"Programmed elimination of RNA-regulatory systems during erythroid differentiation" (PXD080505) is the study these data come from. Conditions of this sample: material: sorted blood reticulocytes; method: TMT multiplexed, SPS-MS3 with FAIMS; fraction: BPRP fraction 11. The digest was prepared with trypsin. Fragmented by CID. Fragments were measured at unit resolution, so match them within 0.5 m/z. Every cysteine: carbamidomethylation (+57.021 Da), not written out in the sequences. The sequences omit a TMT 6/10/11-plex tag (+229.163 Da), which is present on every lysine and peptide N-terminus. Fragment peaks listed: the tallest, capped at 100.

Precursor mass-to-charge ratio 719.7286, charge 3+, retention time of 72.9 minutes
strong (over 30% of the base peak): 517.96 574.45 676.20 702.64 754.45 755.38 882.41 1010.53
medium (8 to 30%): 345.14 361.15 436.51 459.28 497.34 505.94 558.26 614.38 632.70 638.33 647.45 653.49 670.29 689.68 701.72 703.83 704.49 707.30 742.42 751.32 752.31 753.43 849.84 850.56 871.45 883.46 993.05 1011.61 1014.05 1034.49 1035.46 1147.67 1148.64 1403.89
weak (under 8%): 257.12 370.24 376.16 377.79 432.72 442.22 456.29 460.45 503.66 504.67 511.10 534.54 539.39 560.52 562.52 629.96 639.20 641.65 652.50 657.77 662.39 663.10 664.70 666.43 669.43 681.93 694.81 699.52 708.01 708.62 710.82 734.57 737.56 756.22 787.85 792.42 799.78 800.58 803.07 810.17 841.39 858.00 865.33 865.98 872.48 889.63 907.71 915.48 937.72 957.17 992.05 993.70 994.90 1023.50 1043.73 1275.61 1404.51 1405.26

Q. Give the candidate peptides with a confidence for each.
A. MPGVQEYIQQPVVNGLR
Conf.: almost certain
Not ruled out: none found

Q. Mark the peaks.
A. y3 (345.14), b1 (361.15), y4 (459.28), y4 iso1 (460.45), b3-H2O or y9-NH3(2+) (497.34), y9(2+) (505.94), b7(2+) (517.96), y5 (558.26), y10(2+) (562.52), b8(2+) (574.45), b4 (614.38), b9(2+) (638.33), b10(2+) (702.64), b5 (742.42), b11(2+) (751.32), y7 (754.45), y7 iso1 (755.38), b12(2+) (800.58), b13(2+) (849.84), y15(2+) (850.56), b6 (871.45), b6 iso1 (872.48), y8 (882.41), y8 iso1 (883.46), b16(2+) (992.05), y9 (1010.53), y9 iso1 (1011.61), b7 (1034.49), b7 iso1 (1035.46), b8 (1147.67), b9 (1275.61)

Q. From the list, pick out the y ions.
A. y3, y4, y5, y7, y8, y9, y10 and y15.

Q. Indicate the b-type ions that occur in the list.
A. b1, b4, b5, b6, b7, b8, b9, b10, b11, b12, b13 and b16.

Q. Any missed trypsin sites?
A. The peptide contains none.